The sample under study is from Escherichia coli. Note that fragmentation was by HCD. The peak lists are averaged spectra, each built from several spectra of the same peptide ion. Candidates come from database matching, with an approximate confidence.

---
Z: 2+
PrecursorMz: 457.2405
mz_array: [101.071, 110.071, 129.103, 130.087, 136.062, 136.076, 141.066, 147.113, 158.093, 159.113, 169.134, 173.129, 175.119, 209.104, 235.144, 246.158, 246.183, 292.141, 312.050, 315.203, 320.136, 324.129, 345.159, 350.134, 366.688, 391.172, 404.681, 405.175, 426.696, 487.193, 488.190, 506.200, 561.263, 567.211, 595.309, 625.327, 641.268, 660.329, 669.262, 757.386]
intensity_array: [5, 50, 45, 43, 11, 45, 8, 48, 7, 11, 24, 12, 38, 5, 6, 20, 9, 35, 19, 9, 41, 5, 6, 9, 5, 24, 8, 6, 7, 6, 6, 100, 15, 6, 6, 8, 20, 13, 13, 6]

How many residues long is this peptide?
9 residues in total.

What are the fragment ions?
175.119 -> y(1), 246.158 -> y(2), 561.263 -> y(5), 660.329 -> y(6), 757.386 -> y(7), 158.093 -> y(1)-NH3, 129.103 -> a(2)

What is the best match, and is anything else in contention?
GVPVEADAR
Estimated probability: 99%

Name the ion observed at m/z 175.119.
The ion observed at m/z 175.119 is y(1). It represents the last residue (R), charge 1+.

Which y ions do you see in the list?
y1, y2, y5, y6 and y7.

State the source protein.
RNA-splicing ligase RtcB (rtcB, P46850), residues 19 to 27.